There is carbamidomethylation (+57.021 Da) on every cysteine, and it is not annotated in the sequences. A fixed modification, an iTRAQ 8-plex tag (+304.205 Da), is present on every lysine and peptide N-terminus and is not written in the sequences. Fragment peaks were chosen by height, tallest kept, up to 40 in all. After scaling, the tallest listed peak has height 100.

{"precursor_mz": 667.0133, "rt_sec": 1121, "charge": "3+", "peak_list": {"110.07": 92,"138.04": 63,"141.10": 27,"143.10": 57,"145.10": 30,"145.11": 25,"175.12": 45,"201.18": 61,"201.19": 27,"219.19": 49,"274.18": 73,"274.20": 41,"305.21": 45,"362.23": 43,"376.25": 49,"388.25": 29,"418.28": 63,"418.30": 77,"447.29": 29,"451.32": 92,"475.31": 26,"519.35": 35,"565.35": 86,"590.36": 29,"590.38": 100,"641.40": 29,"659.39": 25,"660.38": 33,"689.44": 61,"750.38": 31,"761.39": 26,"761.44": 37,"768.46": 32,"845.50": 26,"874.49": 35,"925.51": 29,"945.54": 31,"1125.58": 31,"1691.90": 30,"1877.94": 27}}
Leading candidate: LPGSHEEALTIGTDVR
ID confidence: near certain, 99%
PTMs: only the fixed ones
Chemical formula: C79[13C]7H143N24[15N]O29
Calculated monoisotopic mass: 1998.0689 Da
Protein: Phytochrome (phyB, A0A109NWZ2)
Species: Arachis hypogaea
Residues whose order the peaks leave open: P2-S4, H5-E6, I11-D14
Peak labels:
110.07	imm. H
175.12	y1+
274.18	y2+
305.21	tag ion
418.30	b1+
641.40	b4-H2O+
659.39	b4+
660.38	y6+
761.44	y7+
874.49	y8+
925.51	b6+
945.54	y9+
1125.58	b8+

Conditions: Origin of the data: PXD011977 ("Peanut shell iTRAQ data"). Sampled organism(s): Arachis hypogaea. Experimental condition: run type: fraction series; material: shell; extract: high-pH reversed-phase peptide fraction; itraq channels: mixed treatment conditions. Enzyme used for proteolysis: trypsin. Source instrument: TripleTOF 5600.